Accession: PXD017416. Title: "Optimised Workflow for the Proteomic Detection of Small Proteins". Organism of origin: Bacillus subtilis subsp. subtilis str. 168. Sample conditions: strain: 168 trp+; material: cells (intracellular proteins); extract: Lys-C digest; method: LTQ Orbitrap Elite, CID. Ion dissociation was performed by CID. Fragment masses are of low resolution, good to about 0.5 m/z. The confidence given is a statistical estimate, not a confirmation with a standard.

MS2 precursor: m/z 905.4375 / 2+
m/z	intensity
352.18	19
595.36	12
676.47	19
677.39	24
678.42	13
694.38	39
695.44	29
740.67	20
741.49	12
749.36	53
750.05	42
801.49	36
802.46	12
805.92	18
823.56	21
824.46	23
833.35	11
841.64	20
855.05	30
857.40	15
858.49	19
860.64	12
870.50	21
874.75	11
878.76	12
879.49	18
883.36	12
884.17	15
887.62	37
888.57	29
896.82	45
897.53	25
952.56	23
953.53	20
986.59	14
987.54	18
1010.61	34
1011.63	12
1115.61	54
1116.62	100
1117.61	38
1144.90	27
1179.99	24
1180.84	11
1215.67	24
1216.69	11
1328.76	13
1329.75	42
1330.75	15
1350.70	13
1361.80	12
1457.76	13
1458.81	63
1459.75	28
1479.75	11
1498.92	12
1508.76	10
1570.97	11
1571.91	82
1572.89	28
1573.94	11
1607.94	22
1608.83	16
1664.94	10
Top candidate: unassigned